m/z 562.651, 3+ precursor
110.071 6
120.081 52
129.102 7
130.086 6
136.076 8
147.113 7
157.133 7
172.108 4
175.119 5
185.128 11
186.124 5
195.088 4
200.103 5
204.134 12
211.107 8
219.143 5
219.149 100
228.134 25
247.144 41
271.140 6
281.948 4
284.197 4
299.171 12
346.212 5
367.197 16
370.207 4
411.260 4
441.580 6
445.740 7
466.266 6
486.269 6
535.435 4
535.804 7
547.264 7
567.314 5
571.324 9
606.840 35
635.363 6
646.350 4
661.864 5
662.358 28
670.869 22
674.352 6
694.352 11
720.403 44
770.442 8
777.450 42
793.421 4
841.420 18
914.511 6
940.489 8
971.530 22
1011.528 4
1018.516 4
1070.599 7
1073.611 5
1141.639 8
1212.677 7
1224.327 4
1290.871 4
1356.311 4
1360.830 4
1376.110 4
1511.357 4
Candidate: FVVQAAVGHPLTVYGK
ID confidence: 0.99
Close rivals: none
Matched intensity: 78%
Backbone bonds with an ion: 13 of 15
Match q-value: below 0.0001
Measured neutral mass: 1684.931 Da
Annotated peaks: H immonium = 110.071, F immonium = 120.081, y1-H2O = 129.102, y1-NH3 = 130.086, Y immonium = 136.076, y1 = 147.113, int(QA-CO) = 172.108, y2-H2O = 186.124, int(GH) = 195.088, int(QA) = 200.103, y2 = 204.134, a2 = 219.149, int(VQ) = 228.134, b2 = 247.144, int(QAA) = 271.140, int(VQA) = 299.171, b3 = 346.212, y3 = 367.197, int(VQAA) = 370.207, int(PLTV) = 411.260, y4 = 466.266, y9++ = 486.269, y10++ = 535.804, y5 = 567.314, y11++ = 571.324, y12++ = 606.840, y13-H2O++ = 661.864, y13-NH3++ = 662.358, y13++ = 670.869, y14++ = 720.403, y7 = 777.450, y8 = 914.511, y9 = 971.530, y10 = 1070.599, y11 = 1141.639, y12 = 1212.677

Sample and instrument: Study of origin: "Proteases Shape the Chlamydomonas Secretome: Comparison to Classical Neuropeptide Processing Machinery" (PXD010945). Sampled organism(s): Chlamydomonas reinhardtii. The sample: material: soluble secretome of mating gametes; extract: SDS-PAGE gel slice, tryptic digest. The proteins underwent trypsin digestion. Spectrometer: Orbitrap Fusion.